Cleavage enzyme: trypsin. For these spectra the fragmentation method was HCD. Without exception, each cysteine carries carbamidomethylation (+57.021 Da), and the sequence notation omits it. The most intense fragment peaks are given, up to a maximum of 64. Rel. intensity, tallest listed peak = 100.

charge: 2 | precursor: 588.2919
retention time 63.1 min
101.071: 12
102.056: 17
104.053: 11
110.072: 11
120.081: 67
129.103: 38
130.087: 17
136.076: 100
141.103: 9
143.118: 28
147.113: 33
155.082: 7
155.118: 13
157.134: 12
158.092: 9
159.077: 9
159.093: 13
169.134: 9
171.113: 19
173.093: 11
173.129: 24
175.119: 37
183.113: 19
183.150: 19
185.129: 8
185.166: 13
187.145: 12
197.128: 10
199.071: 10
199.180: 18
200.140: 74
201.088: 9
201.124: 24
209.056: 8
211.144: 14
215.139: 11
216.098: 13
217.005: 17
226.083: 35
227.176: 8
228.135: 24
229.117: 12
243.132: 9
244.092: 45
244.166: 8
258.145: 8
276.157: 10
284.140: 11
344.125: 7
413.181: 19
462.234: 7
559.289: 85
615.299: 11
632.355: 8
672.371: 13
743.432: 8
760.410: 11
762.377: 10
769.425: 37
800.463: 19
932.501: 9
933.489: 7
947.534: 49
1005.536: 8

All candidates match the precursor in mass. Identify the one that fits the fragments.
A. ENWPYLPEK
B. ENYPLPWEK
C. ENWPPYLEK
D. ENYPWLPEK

Pick B, ENYPLPWEK.

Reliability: 0.99
Ions assigned:
a1	102.06
y1-H2O	129.10
y1-NH3	130.09
Y immonium	136.08
y1	147.11
W immonium	159.09
a2	216.10
b2-H2O	226.08
b2	244.09
y2-H2O	258.15
y2	276.16
internal PWE	413.18
y3	462.23
y4	559.29
y5	672.37
y6	769.43
y7	932.50